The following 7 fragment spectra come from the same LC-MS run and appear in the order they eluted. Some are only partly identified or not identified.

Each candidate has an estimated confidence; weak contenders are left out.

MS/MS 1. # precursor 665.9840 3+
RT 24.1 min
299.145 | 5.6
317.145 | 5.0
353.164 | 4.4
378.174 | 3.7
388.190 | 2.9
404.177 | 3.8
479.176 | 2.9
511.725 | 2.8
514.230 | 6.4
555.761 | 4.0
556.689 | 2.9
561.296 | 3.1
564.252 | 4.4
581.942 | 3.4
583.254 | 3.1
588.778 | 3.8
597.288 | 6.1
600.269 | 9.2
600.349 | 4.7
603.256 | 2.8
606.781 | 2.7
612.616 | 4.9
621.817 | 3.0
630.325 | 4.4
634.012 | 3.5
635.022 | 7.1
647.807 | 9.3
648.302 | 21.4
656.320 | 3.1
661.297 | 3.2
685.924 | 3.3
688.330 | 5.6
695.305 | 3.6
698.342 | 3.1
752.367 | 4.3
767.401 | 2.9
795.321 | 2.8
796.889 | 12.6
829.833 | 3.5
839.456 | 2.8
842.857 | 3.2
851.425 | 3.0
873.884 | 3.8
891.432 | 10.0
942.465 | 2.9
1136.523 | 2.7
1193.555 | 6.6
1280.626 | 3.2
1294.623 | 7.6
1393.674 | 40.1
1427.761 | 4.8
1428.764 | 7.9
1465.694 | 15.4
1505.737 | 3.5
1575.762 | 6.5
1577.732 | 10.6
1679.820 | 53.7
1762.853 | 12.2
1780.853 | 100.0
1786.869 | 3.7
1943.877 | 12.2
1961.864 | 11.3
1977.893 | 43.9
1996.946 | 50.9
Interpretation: SQTSQAVTGGHTQIQAGSHT (0.90)
Modified residues: none; Calculated mass: 1994.9406 Da; Precursor mass error: -5.2 ppm; From protein: Cornulin (CRNN, Q9UBG3); Location: 336-355; Protein's organism: Homo sapiens
Peak annotations:
299.145 | 5.6 (?)
317.145 | 5.0 (b3)
353.164 | 4.4 (?)
378.174 | 3.7 (?)
388.190 | 2.9 (?)
404.177 | 3.8 (b4)
479.176 | 2.9 (?)
511.725 | 2.8 (?)
514.230 | 6.4 (b5-H2O)
555.761 | 4.0 (?)
556.689 | 2.9 (?)
561.296 | 3.1 (?)
564.252 | 4.4 (?)
581.942 | 3.4 (?)
583.254 | 3.1 (y6-NH3)
588.778 | 3.8 (y12-NH3++)
597.288 | 6.1 (y12++)
600.269 | 9.2 (y6)
600.349 | 4.7 (?)
603.256 | 2.8 (?)
606.781 | 2.7 (?)
612.616 | 4.9 (?)
621.817 | 3.0 (?)
630.325 | 4.4 (?)
634.012 | 3.5 (?)
635.022 | 7.1 (?)
647.807 | 9.3 (y13++)
648.302 | 21.4 (?)
656.320 | 3.1 (?)
661.297 | 3.2 (?)
685.924 | 3.3 (?)
688.330 | 5.6 (y14-H2O++)
695.305 | 3.6 (?)
698.342 | 3.1 (?)
752.367 | 4.3 (?)
767.401 | 2.9 (?)
795.321 | 2.8 (?)
796.889 | 12.6 (y16++)
829.833 | 3.5 (?)
839.456 | 2.8 (?)
842.857 | 3.2 (?)
851.425 | 3.0 (?)
873.884 | 3.8 (?)
891.432 | 10.0 (?)
942.465 | 2.9 (y9)
1136.523 | 2.7 (y11)
1193.555 | 6.6 (y12)
1280.626 | 3.2 (?)
1294.623 | 7.6 (y13)
1393.674 | 40.1 (y14)
1427.761 | 4.8 (?)
1428.764 | 7.9 (?)
1465.694 | 15.4 (?)
1505.737 | 3.5 (?)
1575.762 | 6.5 (y16-NH3)
1577.732 | 10.6 (?)
1679.820 | 53.7 (y17)
1762.853 | 12.2 (y18-H2O)
1780.853 | 100.0 (y18)
1786.869 | 3.7 (?)
1943.877 | 12.2 (?)
1961.864 | 11.3 (?)
1977.893 | 43.9 (?)
1996.946 | 50.9 (?)

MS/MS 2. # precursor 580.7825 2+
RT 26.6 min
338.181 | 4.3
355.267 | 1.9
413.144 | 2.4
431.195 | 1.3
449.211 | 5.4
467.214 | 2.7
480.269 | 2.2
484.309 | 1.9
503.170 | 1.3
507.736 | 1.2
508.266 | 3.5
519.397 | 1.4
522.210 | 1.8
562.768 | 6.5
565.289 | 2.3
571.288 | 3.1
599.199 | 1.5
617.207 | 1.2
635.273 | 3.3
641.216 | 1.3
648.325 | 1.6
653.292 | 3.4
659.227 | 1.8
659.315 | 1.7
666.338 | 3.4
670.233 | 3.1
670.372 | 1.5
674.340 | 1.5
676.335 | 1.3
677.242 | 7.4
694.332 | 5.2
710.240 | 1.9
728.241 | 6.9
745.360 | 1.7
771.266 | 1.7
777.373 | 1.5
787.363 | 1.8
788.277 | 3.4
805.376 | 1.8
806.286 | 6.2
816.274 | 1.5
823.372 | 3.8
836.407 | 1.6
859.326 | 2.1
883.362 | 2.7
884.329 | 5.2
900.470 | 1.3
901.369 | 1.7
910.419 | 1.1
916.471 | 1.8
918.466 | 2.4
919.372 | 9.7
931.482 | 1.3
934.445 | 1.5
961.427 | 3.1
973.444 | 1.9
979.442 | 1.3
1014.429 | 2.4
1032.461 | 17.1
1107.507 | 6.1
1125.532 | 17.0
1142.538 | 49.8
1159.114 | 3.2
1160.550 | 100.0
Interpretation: KLLEGEEYR + an aluminium ion in place of three protons (+23.958 Da) (site open) (0.90)
Peak annotations:
338.181 | 4.3 (y2)
355.267 | 1.9 (b3)
413.144 | 2.4 (?)
431.195 | 1.3 (?)
449.211 | 5.4 (y3-H2O)
467.214 | 2.7 (?)
480.269 | 2.2 (?)
484.309 | 1.9 (?)
503.170 | 1.3 (?)
507.736 | 1.2 (?)
508.266 | 3.5 (b4)
519.397 | 1.4 (?)
522.210 | 1.8 (?)
562.768 | 6.5 (?)
565.289 | 2.3 (b5)
571.288 | 3.1 (?)
599.199 | 1.5 (?)
617.207 | 1.2 (?)
635.273 | 3.3 (y5-H2O)
641.216 | 1.3 (?)
648.325 | 1.6 (?)
653.292 | 3.4 (y5)
659.227 | 1.8 (?)
659.315 | 1.7 (?)
666.338 | 3.4 (a6)
670.233 | 3.1 (?)
670.372 | 1.5 (?)
674.340 | 1.5 (?)
676.335 | 1.3 (?)
677.242 | 7.4 (?)
694.332 | 5.2 (b6)
710.240 | 1.9 (?)
728.241 | 6.9 (?)
745.360 | 1.7 (?)
771.266 | 1.7 (?)
777.373 | 1.5 (?)
787.363 | 1.8 (?)
788.277 | 3.4 (y6-H2O)
805.376 | 1.8 (b7-H2O)
806.286 | 6.2 (y6)
816.274 | 1.5 (?)
823.372 | 3.8 (b7)
836.407 | 1.6 (?)
859.326 | 2.1 (?)
883.362 | 2.7 (?)
884.329 | 5.2 (?)
900.470 | 1.3 (?)
901.369 | 1.7 (y7-H2O)
910.419 | 1.1 (?)
916.471 | 1.8 (?)
918.466 | 2.4 (?)
919.372 | 9.7 (y7)
931.482 | 1.3 (?)
934.445 | 1.5 (?)
961.427 | 3.1 (?)
973.444 | 1.9 (?)
979.442 | 1.3 (?)
1014.429 | 2.4 (y8-H2O)
1032.461 | 17.1 (y8)
1107.507 | 6.1 (?)
1125.532 | 17.0 (?)
1142.538 | 49.8 (?)
1159.114 | 3.2 (?)
1160.550 | 100.0 (precursor)

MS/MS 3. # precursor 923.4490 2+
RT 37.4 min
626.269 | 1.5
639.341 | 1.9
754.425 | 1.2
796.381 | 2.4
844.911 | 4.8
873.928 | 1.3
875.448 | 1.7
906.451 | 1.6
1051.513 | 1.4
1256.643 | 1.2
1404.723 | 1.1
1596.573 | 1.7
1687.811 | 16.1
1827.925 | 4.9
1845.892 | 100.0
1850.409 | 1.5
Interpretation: TGP[+15.9949]P[+15.9949]GPSGISGPP[+15.9949]GPP[+15.9949]GPAGK (0.15); alternatively TGPP[+15.9949]GP[+15.9949]SGISGPP[+15.9949]GPP[+15.9949]GPAGK (0.15)
Localization is not certain.
Peak annotations (best match):
626.269 | 1.5 (b7)
639.341 | 1.9 (y7)
754.425 | 1.2 (?)
796.381 | 2.4 (b9)
844.911 | 4.8 (?)
873.928 | 1.3 (?)
875.448 | 1.7 (?)
906.451 | 1.6 (y10)
1051.513 | 1.4 (?)
1256.643 | 1.2 (?)
1404.723 | 1.1 (y16)
1596.573 | 1.7 (?)
1687.811 | 16.1 (y19)
1827.925 | 4.9 (?)
1845.892 | 100.0 (precursor)
1850.409 | 1.5 (?)

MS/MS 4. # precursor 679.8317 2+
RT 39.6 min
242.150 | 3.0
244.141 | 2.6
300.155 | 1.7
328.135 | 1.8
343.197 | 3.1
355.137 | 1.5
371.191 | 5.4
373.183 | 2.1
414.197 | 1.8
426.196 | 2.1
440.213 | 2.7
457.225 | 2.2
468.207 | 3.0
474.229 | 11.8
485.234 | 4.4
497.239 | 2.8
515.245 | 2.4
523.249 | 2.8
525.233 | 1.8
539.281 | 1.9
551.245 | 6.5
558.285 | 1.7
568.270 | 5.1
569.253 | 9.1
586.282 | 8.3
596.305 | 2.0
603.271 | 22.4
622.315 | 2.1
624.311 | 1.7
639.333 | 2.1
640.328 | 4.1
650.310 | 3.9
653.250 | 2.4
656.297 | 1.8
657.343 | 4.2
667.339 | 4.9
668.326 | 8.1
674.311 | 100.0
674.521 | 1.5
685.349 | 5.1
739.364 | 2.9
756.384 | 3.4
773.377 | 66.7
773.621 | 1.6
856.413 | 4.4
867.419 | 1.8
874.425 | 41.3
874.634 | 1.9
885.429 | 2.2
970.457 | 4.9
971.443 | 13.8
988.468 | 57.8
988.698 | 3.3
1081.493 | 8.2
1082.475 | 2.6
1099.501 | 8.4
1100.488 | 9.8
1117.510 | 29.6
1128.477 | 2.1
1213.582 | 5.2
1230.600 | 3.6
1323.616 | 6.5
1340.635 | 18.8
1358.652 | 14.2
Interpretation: QLENTISEMS[-18.0106]PK (0.15); alternatively QLENTISE[-18.0106]MSPK (0.10); alternatively QLENTIS[-18.0106]EMSPK (0.10)
Localization is not certain.
Peak annotations (best match):
242.150 | 3.0 (b2)
244.141 | 2.6 (?)
300.155 | 1.7 (?)
328.135 | 1.8 (?)
343.197 | 3.1 (a3)
355.137 | 1.5 (?)
371.191 | 5.4 (b3)
373.183 | 2.1 (?)
414.197 | 1.8 (?)
426.196 | 2.1 (?)
440.213 | 2.7 (?)
457.225 | 2.2 (?)
468.207 | 3.0 (b4-NH3)
474.229 | 11.8 (?)
485.234 | 4.4 (b4)
497.239 | 2.8 (?)
515.245 | 2.4 (?)
523.249 | 2.8 (?)
525.233 | 1.8 (?)
539.281 | 1.9 (?)
551.245 | 6.5 (?)
558.285 | 1.7 (a5)
568.270 | 5.1 (b5-H2O)
569.253 | 9.1 (b5-NH3)
586.282 | 8.3 (b5)
596.305 | 2.0 (?)
603.271 | 22.4 (?)
622.315 | 2.1 (?)
624.311 | 1.7 (?)
639.333 | 2.1 (?)
640.328 | 4.1 (?)
650.310 | 3.9 (?)
653.250 | 2.4 (?)
656.297 | 1.8 (?)
657.343 | 4.2 (?)
667.339 | 4.9 (?)
668.326 | 8.1 (?)
674.311 | 100.0 (?)
674.521 | 1.5 (?)
685.349 | 5.1 (?)
739.364 | 2.9 (?)
756.384 | 3.4 (?)
773.377 | 66.7 (y7)
773.621 | 1.6 (?)
856.413 | 4.4 (y8-H2O)
867.419 | 1.8 (?)
874.425 | 41.3 (y8)
874.634 | 1.9 (?)
885.429 | 2.2 (?)
970.457 | 4.9 (y9-H2O)
971.443 | 13.8 (y9-NH3)
988.468 | 57.8 (y9)
988.698 | 3.3 (?)
1081.493 | 8.2 (?)
1082.475 | 2.6 (?)
1099.501 | 8.4 (y10-H2O)
1100.488 | 9.8 (y10-NH3)
1117.510 | 29.6 (y10)
1128.477 | 2.1 (?)
1213.582 | 5.2 (y11-NH3)
1230.600 | 3.6 (y11)
1323.616 | 6.5 (?)
1340.635 | 18.8 (?)
1358.652 | 14.2 (precursor)

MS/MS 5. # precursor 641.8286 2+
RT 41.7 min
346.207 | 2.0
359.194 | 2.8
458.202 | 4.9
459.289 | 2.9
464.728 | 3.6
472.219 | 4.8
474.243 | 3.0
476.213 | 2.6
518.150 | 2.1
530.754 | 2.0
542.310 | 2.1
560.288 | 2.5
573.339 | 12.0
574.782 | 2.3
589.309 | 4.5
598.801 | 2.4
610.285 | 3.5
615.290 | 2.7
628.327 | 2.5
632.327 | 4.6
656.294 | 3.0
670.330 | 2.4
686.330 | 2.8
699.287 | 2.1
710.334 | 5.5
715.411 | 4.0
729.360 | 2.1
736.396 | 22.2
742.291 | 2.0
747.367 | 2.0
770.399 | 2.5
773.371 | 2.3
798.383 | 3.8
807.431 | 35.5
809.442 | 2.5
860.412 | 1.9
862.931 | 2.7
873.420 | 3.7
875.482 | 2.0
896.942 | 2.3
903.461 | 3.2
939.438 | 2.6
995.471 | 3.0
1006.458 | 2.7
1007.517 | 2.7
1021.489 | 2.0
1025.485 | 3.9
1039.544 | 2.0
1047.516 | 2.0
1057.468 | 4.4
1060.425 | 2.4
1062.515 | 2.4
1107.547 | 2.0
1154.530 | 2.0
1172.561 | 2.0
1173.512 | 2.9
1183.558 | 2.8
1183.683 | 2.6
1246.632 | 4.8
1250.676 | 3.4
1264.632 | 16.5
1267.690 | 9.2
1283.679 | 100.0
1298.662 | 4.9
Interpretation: VGTW[+31.9898]AYNLQAK (0.90)
Modified residues: dioxidation on W4; Calculated mass: 1281.6354 Da; Precursor mass error: +5.7 ppm; From protein: Calcium-activated chloride channel regulator 4 (CLCA4, Q14CN2); Location: 562-572; Protein's organism: Homo sapiens
Peak annotations:
346.207 | 2.0 (y3)
359.194 | 2.8 (?)
458.202 | 4.9 (b4-H2O)
459.289 | 2.9 (y4)
464.728 | 3.6 (?)
472.219 | 4.8 (?)
474.243 | 3.0 (?)
476.213 | 2.6 (b4)
518.150 | 2.1 (?)
530.754 | 2.0 (?)
542.310 | 2.1 (?)
560.288 | 2.5 (?)
573.339 | 12.0 (y5)
574.782 | 2.3 (?)
589.309 | 4.5 (?)
598.801 | 2.4 (?)
610.285 | 3.5 (?)
615.290 | 2.7 (?)
628.327 | 2.5 (?)
632.327 | 4.6 (?)
656.294 | 3.0 (?)
670.330 | 2.4 (?)
686.330 | 2.8 (?)
699.287 | 2.1 (?)
710.334 | 5.5 (?)
715.411 | 4.0 (?)
729.360 | 2.1 (?)
736.396 | 22.2 (y6)
742.291 | 2.0 (?)
747.367 | 2.0 (?)
770.399 | 2.5 (?)
773.371 | 2.3 (?)
798.383 | 3.8 (?)
807.431 | 35.5 (y7)
809.442 | 2.5 (?)
860.412 | 1.9 (?)
862.931 | 2.7 (?)
873.420 | 3.7 (?)
875.482 | 2.0 (?)
896.942 | 2.3 (?)
903.461 | 3.2 (?)
939.438 | 2.6 (?)
995.471 | 3.0 (?)
1006.458 | 2.7 (?)
1007.517 | 2.7 (?)
1021.489 | 2.0 (?)
1025.485 | 3.9 (y8)
1039.544 | 2.0 (?)
1047.516 | 2.0 (?)
1057.468 | 4.4 (?)
1060.425 | 2.4 (?)
1062.515 | 2.4 (?)
1107.547 | 2.0 (?)
1154.530 | 2.0 (?)
1172.561 | 2.0 (?)
1173.512 | 2.9 (?)
1183.558 | 2.8 (y10)
1183.683 | 2.6 (?)
1246.632 | 4.8 (?)
1250.676 | 3.4 (?)
1264.632 | 16.5 (?)
1267.690 | 9.2 (?)
1283.679 | 100.0 (?)
1298.662 | 4.9 (?)

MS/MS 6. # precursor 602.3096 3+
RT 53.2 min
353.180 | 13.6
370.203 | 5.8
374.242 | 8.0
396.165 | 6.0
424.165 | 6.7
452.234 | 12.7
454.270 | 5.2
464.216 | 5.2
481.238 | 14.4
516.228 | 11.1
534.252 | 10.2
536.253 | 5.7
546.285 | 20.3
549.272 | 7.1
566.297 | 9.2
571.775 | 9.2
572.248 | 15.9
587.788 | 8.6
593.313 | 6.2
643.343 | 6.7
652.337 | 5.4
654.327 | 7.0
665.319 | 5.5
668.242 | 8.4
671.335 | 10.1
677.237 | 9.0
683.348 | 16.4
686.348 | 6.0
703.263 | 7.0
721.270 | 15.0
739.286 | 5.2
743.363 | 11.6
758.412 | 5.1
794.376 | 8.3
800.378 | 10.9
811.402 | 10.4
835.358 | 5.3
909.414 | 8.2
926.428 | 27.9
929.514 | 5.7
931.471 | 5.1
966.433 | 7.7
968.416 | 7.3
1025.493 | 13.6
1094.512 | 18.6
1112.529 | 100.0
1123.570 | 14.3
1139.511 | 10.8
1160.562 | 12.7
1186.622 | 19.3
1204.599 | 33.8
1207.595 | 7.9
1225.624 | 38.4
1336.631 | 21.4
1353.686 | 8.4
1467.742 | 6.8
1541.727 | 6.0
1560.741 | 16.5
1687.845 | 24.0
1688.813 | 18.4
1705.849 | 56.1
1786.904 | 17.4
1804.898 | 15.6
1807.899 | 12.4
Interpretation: VQQ[-17.0265]LQISVDQHGDNLK (0.30); alternatively VQ[-17.0265]QLQISVDQHGDNLK (0.25); alternatively VQQLQ[-17.0265]ISVDQHGDNLK (0.15)
Localization is not certain.
Peak annotations (best match):
353.180 | 13.6 (internal QQ[-17.0265]L)
370.203 | 5.8 (?)
374.242 | 8.0 (y3)
396.165 | 6.0 (?)
424.165 | 6.7 (?)
452.234 | 12.7 (?)
454.270 | 5.2 (?)
464.216 | 5.2 (?)
481.238 | 14.4 (internal QQ[-17.0265]LQ)
516.228 | 11.1 (?)
534.252 | 10.2 (?)
536.253 | 5.7 (?)
546.285 | 20.3 (y5)
549.272 | 7.1 (?)
566.297 | 9.2 (?)
571.775 | 9.2 (?)
572.248 | 15.9 (?)
587.788 | 8.6 (?)
593.313 | 6.2 (?)
643.343 | 6.7 (?)
652.337 | 5.4 (?)
654.327 | 7.0 (?)
665.319 | 5.5 (?)
668.242 | 8.4 (?)
671.335 | 10.1 (?)
677.237 | 9.0 (?)
683.348 | 16.4 (y6)
686.348 | 6.0 (?)
703.263 | 7.0 (?)
721.270 | 15.0 (?)
739.286 | 5.2 (?)
743.363 | 11.6 (?)
758.412 | 5.1 (?)
794.376 | 8.3 (y7-NH3)
800.378 | 10.9 (?)
811.402 | 10.4 (y7)
835.358 | 5.3 (?)
909.414 | 8.2 (y8-NH3)
926.428 | 27.9 (y8)
929.514 | 5.7 (?)
931.471 | 5.1 (?)
966.433 | 7.7 (?)
968.416 | 7.3 (?)
1025.493 | 13.6 (y9)
1094.512 | 18.6 (y10-H2O)
1112.529 | 100.0 (y10)
1123.570 | 14.3 (?)
1139.511 | 10.8 (?)
1160.562 | 12.7 (?)
1186.622 | 19.3 (?)
1204.599 | 33.8 (?)
1207.595 | 7.9 (y11-H2O)
1225.624 | 38.4 (y11)
1336.631 | 21.4 (y12-NH3)
1353.686 | 8.4 (y12)
1467.742 | 6.8 (?)
1541.727 | 6.0 (?)
1560.741 | 16.5 (y14-NH3)
1687.845 | 24.0 (y15-H2O)
1688.813 | 18.4 (y15-NH3)
1705.849 | 56.1 (y15)
1786.904 | 17.4 (?)
1804.898 | 15.6 (?)
1807.899 | 12.4 (?)

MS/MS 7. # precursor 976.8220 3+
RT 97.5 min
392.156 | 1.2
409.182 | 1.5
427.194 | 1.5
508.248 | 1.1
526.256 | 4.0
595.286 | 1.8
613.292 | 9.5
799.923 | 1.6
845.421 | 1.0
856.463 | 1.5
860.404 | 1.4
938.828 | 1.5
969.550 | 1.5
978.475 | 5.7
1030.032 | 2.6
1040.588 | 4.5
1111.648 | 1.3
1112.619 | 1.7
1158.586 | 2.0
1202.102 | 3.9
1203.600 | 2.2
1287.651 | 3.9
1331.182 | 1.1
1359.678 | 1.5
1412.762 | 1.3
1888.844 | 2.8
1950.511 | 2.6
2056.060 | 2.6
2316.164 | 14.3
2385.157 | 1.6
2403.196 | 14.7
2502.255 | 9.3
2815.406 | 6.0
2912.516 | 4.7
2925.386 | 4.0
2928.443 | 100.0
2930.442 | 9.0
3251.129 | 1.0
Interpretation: GGPGSAVSPYPTFNPSSDVAALHK[+14.0157]AIM[+15.9949]VK (0.30)
Peak annotations:
392.156 | 1.2 (?)
409.182 | 1.5 (b6-H2O)
427.194 | 1.5 (b6)
508.248 | 1.1 (b7-H2O)
526.256 | 4.0 (b7)
595.286 | 1.8 (?)
613.292 | 9.5 (b8)
799.923 | 1.6 (?)
845.421 | 1.0 (?)
856.463 | 1.5 (?)
860.404 | 1.4 (?)
938.828 | 1.5 (?)
969.550 | 1.5 (?)
978.475 | 5.7 (?)
1030.032 | 2.6 (?)
1040.588 | 4.5 (?)
1111.648 | 1.3 (y10)
1112.619 | 1.7 (?)
1158.586 | 2.0 (y21++)
1202.102 | 3.9 (y22++)
1203.600 | 2.2 (?)
1287.651 | 3.9 (?)
1331.182 | 1.1 (?)
1359.678 | 1.5 (?)
1412.762 | 1.3 (y13)
1888.844 | 2.8 (b20)
1950.511 | 2.6 (?)
2056.060 | 2.6 (y19)
2316.164 | 14.3 (y21)
2385.157 | 1.6 (y22-H2O)
2403.196 | 14.7 (y22)
2502.255 | 9.3 (y23)
2815.406 | 6.0 (?)
2912.516 | 4.7 (?)
2925.386 | 4.0 (?)
2928.443 | 100.0 (precursor)
2930.442 | 9.0 (?)
3251.129 | 1.0 (?)

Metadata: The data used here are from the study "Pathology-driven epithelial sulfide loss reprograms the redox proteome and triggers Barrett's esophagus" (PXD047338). The sample was sourced from Homo sapiens. Sample details: material: esophageal biopsy. Digested with trypsin. Which instrument? timsTOF Pro 2.